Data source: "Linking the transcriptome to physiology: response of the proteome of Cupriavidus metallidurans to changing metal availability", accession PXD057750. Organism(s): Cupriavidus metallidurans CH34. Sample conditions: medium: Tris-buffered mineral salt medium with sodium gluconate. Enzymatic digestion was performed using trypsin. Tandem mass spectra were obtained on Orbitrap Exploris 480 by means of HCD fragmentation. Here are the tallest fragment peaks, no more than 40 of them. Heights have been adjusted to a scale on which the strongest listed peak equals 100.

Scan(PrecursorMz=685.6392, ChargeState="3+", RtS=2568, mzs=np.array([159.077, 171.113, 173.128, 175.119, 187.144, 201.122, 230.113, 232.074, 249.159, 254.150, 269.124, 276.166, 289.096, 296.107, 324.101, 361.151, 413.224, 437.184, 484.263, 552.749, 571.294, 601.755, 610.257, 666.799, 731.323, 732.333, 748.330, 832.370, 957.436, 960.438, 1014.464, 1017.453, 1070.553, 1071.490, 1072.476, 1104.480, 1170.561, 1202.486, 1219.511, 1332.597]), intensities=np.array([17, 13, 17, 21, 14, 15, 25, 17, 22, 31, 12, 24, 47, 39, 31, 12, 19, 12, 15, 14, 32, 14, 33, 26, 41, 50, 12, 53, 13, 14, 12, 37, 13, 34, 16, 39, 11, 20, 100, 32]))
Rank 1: GTIGAC(+57.02)YLN(+0.98)SGQTC(+57.02)SAHTR (99%)
Elemental formula: C82H131N27O31S2; Calculated mass: 2053.8946 Da; Error: +0.6 ppm; Cleavages seen: 14 of 18; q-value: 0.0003; Residues whose order the peaks leave open: G1-T2, I3-C6
Labelled peaks:
1219.511,y11+
832.370,y7+
289.096,internal GAC(+57.02)
731.323,y6+
296.107,internal C(+57.02)Y-CO
1104.480,y10+
1017.453,y9+
610.257,y11++
1332.597,y12+
571.294,y5+
324.101,internal C(+57.02)Y
254.150,b3-H2O+
666.799,y12++
230.113,internal QT
276.166,y2+
175.119,y1+
1202.486,y11-NH3+
413.224,y3+
232.074,internal AC(+57.02)
159.077,b2+
484.263,y4+
552.749,y10++
960.438,y8+
171.113,internal IG
437.184,internal C(+57.02)YL
748.330,y13++